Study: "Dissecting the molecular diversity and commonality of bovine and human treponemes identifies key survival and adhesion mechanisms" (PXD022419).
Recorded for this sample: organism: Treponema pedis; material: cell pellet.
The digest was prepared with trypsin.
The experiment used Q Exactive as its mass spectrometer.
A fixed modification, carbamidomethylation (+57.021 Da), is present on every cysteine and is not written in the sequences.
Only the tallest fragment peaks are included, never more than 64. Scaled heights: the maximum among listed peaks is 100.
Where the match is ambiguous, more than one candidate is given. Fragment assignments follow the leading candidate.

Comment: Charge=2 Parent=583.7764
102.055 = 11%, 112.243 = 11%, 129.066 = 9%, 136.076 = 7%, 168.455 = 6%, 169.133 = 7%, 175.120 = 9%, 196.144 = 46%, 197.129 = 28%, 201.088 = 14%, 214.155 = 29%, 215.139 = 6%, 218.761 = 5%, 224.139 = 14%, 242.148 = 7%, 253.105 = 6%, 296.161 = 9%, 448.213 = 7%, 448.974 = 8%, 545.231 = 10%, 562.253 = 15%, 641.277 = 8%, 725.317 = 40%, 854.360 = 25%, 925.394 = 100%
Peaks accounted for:
- y1+ +R, 175.12
- y4+ +SGE, 448.21
- y5+ +N, 562.25
- y6+ +Y, 725.32
- y7+ +E, 854.36
- y8+ +A, 925.39
- b2+ +QL, 242.15
- y5-NH3+, 545.23
- b2-H2O+, 224.14
- b3-NH3+, 296.16
- a2+, 214.16
- immonium E, 102.06
- immonium Y, 136.08
Top candidate: QLAEYNSGER
Confidence: 0.99
Formula: C48H75N15O19; Calculated monoisotopic mass: 1165.5364 Da; Precursor mass error: +1.6 ppm; Intensity explained: 65%; Measured neutral mass: 1165.538 Da; Stretches of unproven order: Q1-L2, S7-E9